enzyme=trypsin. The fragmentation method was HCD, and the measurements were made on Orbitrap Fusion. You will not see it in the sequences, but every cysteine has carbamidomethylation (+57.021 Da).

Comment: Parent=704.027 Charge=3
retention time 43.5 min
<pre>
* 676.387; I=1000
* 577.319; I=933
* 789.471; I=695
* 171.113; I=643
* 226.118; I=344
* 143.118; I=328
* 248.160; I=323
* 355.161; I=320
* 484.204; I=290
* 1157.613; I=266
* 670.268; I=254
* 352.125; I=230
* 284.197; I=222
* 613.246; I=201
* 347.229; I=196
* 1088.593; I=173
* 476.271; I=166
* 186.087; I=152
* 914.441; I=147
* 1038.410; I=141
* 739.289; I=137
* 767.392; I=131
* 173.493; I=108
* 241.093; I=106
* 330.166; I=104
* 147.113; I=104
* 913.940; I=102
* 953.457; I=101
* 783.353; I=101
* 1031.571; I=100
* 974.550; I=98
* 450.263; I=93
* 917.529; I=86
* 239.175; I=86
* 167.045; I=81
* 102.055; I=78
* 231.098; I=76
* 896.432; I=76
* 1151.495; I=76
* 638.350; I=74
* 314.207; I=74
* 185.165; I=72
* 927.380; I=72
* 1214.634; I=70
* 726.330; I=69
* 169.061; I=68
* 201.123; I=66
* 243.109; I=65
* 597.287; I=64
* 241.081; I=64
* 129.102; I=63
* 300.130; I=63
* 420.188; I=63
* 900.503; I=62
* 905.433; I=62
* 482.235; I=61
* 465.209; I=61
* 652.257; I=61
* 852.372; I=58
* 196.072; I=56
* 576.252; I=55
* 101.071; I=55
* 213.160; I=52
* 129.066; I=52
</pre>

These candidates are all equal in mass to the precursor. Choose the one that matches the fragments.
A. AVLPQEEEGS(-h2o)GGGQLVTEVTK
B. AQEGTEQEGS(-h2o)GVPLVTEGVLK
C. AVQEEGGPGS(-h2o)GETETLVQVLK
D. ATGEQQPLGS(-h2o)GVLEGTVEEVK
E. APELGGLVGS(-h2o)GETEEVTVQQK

The answer is A, AVLPQEEEGS(-h2o)GGGQLVTEVTK. How many b and y ions does each candidate match? 20 for A, 1 for B, 2 for C, 1 for D and 2 for E.

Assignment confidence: probable
Fragment ions: 101.071 imm(Q), 102.055 imm(E), 129.102 y1-H2O, 143.118 a2, 147.113 y1, 171.113 b2, 185.165 VL-CO internal, 186.087 GQ internal, 201.123 VT internal, 213.160 VL internal, 226.118 PQ internal, 231.098 TE internal, 241.093 GS(-h2o)GG internal, 243.109 GGQ internal, 248.160 y2, 284.197 b3, 300.130 GGGQ internal, 314.207 LVT internal, 330.166 VTE internal, 347.229 y3, 355.161 PQE internal, 450.263 y8-H2O++, 476.271 y4, 484.204 PQEE internal, 577.319 y5, 613.246 PQEEE internal, 638.350 b6, 670.268 PQEEEG internal, 676.387 y6, 767.392 b7, 789.471 y7, 896.432 b8, 900.503 y8-NH3, 905.433 y18-NH3++, 913.940 y18++, 914.441 y18++ iso1, 917.529 y8, 953.457 b9, 974.550 y9, 1031.571 y10, 1088.593 y11, 1157.613 y12, 1214.634 y13